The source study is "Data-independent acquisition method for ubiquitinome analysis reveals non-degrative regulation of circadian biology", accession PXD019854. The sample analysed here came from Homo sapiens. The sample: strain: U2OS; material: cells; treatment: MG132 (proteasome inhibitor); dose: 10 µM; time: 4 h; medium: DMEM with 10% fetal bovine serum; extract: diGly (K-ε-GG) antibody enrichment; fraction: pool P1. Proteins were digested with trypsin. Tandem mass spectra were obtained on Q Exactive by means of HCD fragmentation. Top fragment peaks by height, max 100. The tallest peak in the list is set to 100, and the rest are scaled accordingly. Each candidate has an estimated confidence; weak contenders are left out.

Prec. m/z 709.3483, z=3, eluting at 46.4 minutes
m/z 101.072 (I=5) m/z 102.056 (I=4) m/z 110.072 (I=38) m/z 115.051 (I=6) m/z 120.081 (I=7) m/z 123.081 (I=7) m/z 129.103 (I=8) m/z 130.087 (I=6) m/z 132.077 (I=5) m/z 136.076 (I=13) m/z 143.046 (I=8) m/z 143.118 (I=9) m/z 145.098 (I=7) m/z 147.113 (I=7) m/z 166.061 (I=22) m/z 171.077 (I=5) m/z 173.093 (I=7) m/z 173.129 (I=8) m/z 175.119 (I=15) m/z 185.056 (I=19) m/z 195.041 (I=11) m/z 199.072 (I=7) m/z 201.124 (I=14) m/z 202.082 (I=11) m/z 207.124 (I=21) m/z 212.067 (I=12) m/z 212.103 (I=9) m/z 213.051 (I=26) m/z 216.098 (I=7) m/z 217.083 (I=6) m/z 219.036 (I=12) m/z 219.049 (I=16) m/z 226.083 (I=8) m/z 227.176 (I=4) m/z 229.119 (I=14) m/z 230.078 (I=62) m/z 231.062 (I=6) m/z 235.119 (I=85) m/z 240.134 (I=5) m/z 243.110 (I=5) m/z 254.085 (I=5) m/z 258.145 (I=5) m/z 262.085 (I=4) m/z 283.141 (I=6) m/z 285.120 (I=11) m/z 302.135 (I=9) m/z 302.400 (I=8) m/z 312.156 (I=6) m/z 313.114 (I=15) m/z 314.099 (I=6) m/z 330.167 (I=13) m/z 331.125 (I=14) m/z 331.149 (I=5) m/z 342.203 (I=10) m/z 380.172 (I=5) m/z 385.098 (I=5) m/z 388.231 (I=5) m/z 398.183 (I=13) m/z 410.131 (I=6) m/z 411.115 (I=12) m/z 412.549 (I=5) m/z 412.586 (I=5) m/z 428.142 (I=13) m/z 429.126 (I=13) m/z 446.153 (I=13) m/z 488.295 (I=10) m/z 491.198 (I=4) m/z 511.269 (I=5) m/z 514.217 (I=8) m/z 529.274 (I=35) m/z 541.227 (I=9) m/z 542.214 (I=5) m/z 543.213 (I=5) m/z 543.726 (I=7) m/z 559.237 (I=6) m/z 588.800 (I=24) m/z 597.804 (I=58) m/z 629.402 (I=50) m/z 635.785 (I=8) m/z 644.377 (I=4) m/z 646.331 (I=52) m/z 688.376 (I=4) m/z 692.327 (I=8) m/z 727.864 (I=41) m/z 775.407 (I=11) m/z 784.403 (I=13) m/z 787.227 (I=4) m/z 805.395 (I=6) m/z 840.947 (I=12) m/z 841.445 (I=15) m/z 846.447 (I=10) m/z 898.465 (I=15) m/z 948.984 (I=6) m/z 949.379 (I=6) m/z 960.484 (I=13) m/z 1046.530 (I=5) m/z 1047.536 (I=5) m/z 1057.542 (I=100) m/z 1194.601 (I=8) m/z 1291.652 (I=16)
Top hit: DNTDLIYPHPNASAEK(gg)AR, 0.99
Modified residues: a diglycine remnant of ubiquitin on K16 | Calculated monoisotopic mass: 2125.0188 Da | Precursor mass error: +2.0 ppm | Bond coverage: 14 of 17 | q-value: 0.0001 | Protein match: TBC1 domain family member 2B (TBC1D2B, Q9UPU7) | Organism: Homo sapiens | Residues the ladder does not order: D1-N2, A14-E15, K16-A17
Fragment ions:
imm E	102.056
imm H	110.072
imm Y	136.076
y(1)	175.119
int TD-H2O	199.072
int DL-CO	201.124
a(2)	202.082
int PH-CO	207.124
b(2)-H2O	212.067
int PN	212.103
b(2)-NH3	213.051
int NT	216.098
int TD	217.083
int LI	227.176
int DL	229.119
b(2)	230.078
int PH	235.119
int PNA	283.141
int TDL-H2O	312.156
b(3)-H2O	313.114
b(3)-NH3	314.099
int TDL	330.167
b(3)	331.125
int DLI	342.203
int YPH	398.183
b(4)-H2O	428.142
b(4)-NH3	429.126
b(4)	446.153
y(3)	488.295
int IYPH	511.269
y(9)(2+)	529.274
b(5)-H2O	541.227
b(5)-NH3	542.214
b(5)	559.237
y(10)-H2O(2+)	588.800
y(10)(2+)	597.804
y(11)(2+)	646.331
y(5)	688.376
y(12)(2+)	727.864
y(6)	775.407
y(13)(2+)	784.403
y(14)(2+)	840.947
y(14)(2+) iso1	841.445
y(7)	846.447
y(15)(2+)	898.465
y(16)(2+)	948.984
y(8)	960.484
y(9)	1057.542
y(10)	1194.601
y(11)	1291.652